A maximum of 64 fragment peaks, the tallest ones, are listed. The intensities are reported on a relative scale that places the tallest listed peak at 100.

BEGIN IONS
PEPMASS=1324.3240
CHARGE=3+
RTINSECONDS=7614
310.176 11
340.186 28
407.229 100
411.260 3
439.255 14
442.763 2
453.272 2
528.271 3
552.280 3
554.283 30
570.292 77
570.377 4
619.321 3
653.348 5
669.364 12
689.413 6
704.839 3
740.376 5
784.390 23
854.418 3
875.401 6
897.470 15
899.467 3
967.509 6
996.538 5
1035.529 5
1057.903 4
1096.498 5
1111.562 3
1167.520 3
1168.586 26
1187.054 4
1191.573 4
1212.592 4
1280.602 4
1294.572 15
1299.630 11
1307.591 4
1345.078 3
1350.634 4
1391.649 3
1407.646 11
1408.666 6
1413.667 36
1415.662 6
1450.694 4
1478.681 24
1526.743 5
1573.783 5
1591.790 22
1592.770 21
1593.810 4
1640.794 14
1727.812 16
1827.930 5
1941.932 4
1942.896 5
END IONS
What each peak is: y2 +YK = 310.176; y3 +P = 407.229; y4 +Y = 570.292; y5 +V = 669.364; y6 +D = 784.390; y7 +I = 897.470; y8 +V = 996.538; y9 +D = 1111.562; y10 +G = 1168.586; y11 +M = 1299.630; y12 +N = 1413.667; y13 +L = 1526.743; y14 +N = 1640.794; y15 +S = 1727.812; y17 +DV = 1941.932; b9 = 1035.529; b12 +EDA = 1350.634; b13 +G = 1407.646; b14 +A = 1478.681; b15 +L = 1591.790; y4-H2O = 552.280; b15-H2O = 1573.783; a14 = 1450.694; int. PIE = 340.186; int. PIEV = 439.255; int. LPIE = 453.272; int. PIEVD = 554.283; int. PIFFN = 619.321; int. PIEVDV = 653.348
Peptide matches:
  IAPIFFNTMEDAGALPIEVDVSNLNMGDVIDVYPYK, almost certain
Chemical formula: C181H276N40O56S2
Calculated mass: 3969.9420 Da
Explained intensity: 78%
Bond coverage: 20 of 35
Protein: Aconitate hydratase B (acnB, P36683)
Location: 278-313
Species: Escherichia coli
Neutral mass: 3969.950 Da
Order not fixed by the main ion series: I1-M9, E10-A12, P16-V19, D20-V21, Y35-K36

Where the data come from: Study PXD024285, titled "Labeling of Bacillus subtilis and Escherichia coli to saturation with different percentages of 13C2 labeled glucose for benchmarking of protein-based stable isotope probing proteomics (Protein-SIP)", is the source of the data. Species listed for the study: Escherichia coli and Bacillus subtilis subsp. subtilis 6051-HGW. Experimental condition: strain: K12; material: cells; medium: M9 minimal medium with glucose; treatment: glucose-2-13C labeling; dose: 0% 13C2 glucose (natural abundance). The peptides come from proteins digested with trypsin. Fragmentation: HCD; instrument: Q Exactive Plus.